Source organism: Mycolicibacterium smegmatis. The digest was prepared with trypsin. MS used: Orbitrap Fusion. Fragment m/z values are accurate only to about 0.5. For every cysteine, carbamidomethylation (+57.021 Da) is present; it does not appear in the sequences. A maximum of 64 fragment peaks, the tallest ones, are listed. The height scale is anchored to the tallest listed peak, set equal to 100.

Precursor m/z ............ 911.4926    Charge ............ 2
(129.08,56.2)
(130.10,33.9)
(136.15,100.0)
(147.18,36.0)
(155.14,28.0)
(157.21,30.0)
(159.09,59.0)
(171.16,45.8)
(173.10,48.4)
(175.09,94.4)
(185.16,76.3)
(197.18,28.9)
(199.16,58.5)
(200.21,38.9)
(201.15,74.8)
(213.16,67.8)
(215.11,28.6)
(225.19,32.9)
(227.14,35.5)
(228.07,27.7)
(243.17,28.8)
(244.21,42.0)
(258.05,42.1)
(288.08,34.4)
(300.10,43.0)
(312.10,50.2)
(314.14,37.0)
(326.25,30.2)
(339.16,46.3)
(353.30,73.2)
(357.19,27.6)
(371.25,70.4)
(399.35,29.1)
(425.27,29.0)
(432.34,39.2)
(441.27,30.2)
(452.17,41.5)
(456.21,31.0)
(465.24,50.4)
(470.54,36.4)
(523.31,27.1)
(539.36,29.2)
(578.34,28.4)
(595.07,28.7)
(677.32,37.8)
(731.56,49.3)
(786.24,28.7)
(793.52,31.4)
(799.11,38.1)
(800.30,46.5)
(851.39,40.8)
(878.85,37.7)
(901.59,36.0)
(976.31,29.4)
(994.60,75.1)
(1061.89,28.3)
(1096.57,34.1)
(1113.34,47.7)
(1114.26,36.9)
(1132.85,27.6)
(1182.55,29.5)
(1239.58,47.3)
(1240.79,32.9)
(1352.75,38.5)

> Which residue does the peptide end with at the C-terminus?
It is lysine (K).

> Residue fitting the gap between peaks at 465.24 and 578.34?
Delta = 113.10; match: leucine or isoleucine (L/I) (residue mass 113.08).

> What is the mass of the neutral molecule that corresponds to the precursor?
Subtract 1.00728 from the m/z and multiply the result by 2: 1820.971 Da.

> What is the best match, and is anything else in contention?
IGVTVLGTSPGYVLACSK
Confidence: 99%

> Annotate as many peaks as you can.
147.18 y1, 465.24 y4, 578.34 y5, 677.32 y6, 994.60 y9, 1182.55 y11, 1239.58 y12, 1352.75 y13, 171.16 b2, 371.25 b4, 129.08 y1-H2O, 136.15 imm. Y

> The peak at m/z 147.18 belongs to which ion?
m/z 147.18 is identified as y1, representing the last residue (K), charge 1+.

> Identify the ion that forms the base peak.
The identity of the m/z 136.15 peak is imm. Y: the immonium ion of tyrosine.